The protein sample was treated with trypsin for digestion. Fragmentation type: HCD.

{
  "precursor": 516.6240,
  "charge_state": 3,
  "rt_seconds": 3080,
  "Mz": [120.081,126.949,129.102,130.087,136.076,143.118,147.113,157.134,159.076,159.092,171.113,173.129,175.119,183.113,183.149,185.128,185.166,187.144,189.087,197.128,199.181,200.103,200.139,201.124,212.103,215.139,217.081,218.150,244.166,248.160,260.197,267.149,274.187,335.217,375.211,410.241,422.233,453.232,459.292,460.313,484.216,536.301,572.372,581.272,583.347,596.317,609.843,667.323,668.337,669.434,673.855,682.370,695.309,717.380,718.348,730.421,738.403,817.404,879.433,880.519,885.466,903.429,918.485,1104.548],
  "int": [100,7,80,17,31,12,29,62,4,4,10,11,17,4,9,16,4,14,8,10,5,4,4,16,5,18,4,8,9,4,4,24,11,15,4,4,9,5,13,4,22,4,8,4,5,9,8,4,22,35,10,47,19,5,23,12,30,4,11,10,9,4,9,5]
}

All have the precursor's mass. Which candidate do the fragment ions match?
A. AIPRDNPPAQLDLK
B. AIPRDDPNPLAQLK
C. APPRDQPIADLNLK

Pick B, AIPRDDPNPLAQLK. Count of matched b and y ions: 4 for A, 11 for B and 3 for C.

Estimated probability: 99%
Explained peaks: 129.102 (y1-H2O), 130.087 (y1-NH3), 147.113 (y1), 157.134 (a2), 185.128 (b2), 260.197 (y2), 335.217 (y6^2), 410.241 (internal PLAQ), 459.292 (y4), 484.216 (internal PRDD), 572.372 (y5), 581.272 (internal PRDDP), 668.337 (b6), 669.434 (y6), 673.855 (y12-NH3^2), 682.370 (y12^2), 695.309 (internal PRDDPN), 879.433 (b8), 880.519 (y8)